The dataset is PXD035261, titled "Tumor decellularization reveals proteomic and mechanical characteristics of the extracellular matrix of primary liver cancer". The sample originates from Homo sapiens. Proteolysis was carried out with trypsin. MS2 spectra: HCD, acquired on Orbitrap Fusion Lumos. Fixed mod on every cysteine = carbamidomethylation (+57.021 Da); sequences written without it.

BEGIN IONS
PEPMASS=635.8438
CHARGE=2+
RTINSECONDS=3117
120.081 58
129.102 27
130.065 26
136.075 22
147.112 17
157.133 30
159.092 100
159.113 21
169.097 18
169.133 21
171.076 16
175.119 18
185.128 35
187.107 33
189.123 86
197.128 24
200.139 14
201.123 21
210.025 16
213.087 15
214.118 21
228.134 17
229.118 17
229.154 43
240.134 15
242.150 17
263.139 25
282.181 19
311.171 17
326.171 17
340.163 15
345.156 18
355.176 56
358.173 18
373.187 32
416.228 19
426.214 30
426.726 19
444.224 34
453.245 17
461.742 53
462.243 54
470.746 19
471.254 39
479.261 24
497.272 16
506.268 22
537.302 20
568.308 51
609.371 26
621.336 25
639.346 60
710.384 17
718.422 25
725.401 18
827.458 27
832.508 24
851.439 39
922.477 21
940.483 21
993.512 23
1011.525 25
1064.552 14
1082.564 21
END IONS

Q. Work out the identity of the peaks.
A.
159.09  W immonium
159.11  a2+
169.10  b2-H2O+
187.11  b2+
189.12  y2+
214.12  int. AAA
240.13  int. APA
242.15  y3-H2O+
282.18  int. PAL
345.16  int. SWA
355.18  b3-H2O+
373.19  b3+
416.23  a4+
426.21  b4-H2O+
444.22  b4+
471.25  y6-H2O+
497.27  int. PALGSA
725.40  b7+
827.46  y10+
851.44  b9-H2O+
922.48  b10-H2O+
940.48  b10+
993.51  b11-H2O+
1011.53  b11+
1064.55  b12-H2O+
1082.56  b12+

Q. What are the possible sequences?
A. VSWAPALGSAAALG
Match confidence: 99%

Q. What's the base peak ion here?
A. At m/z 159.092 the ion is W immonium, which denotes the immonium ion of tryptophan.

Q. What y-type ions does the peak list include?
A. y2 and y10.

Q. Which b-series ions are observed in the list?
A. b2, b3, b4, b7, b10, b11 and b12.

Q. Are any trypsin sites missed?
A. There are none.